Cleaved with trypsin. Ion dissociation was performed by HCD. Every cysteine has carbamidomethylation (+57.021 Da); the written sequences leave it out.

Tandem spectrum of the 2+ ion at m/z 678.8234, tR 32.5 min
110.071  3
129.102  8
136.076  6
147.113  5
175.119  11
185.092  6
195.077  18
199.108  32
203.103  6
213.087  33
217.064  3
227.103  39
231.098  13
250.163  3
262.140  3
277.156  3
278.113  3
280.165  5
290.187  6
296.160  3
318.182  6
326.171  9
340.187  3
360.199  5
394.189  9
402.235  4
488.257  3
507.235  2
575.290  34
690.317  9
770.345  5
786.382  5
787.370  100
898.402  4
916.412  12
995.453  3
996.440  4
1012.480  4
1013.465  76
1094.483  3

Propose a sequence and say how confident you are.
{"ETLPEPN[+0.9840]SQGQR": "firm, 99%"}

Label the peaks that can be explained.
y1: 175.119
y3: 360.199
y4: 488.257
y5: 575.290
y6: 690.317
y7: 787.370
y7²⁺: 394.189
y8: 916.412
y9: 1013.465
y9²⁺: 507.235
b2: 231.098
y7-NH3: 770.345
y8-H2O: 898.402
y9-H2O: 995.453
y9-NH3: 996.440
b2-H2O: 213.087
b3-H2O: 326.171
a2: 203.103
PE-CO internal: 199.108
PE internal: 227.103
LPE internal: 340.187

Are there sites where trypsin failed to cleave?
Count: 0.

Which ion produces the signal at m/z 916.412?
That peak, m/z 916.412, is y8: the last 8 residues (EPNSQGQR), charge 1+.

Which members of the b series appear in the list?
b2.

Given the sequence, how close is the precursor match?
Using the theoretical m/z of 678.8231, one obtains an error of +0.4 ppm.